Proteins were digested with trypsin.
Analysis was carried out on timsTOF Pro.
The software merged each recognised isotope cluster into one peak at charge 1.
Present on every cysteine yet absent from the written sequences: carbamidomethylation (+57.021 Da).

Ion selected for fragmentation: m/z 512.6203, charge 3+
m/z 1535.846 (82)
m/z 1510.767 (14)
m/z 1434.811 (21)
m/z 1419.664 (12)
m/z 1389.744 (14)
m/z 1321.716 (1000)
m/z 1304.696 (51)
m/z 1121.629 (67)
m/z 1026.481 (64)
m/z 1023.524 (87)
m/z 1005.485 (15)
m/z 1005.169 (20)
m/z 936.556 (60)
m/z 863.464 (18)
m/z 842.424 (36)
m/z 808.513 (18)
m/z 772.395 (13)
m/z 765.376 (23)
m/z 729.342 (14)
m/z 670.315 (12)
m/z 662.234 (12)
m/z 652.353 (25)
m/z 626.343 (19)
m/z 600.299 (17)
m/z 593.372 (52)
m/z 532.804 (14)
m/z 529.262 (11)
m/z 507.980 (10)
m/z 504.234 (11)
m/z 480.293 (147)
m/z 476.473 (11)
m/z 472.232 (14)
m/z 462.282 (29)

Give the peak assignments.
480.293: y4 | 593.372: y5 +I | 936.556: y7 +EK(+86.04) | 532.804: y8(2+) +Q | 1121.629: y9 +G | 1321.716: y11 +AE | 1434.811: y12 +I | 472.232: b5 | 600.299: b6 +Q | 729.342: b7 +E | 1389.744: b12 | 462.282: y4-H2O | 1304.696: y11-NH3 | 652.353: y11-H2O(2+) | 1535.846: p | 529.262: GQEK(+86.04) internal

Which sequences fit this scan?
TIAEGQEK(+86.04)IPVHK
ID confidence: probable

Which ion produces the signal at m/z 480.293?
At m/z 480.293: y4, corresponding to the last 4 residues (PVHK), charge 1+.

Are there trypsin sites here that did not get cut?
No.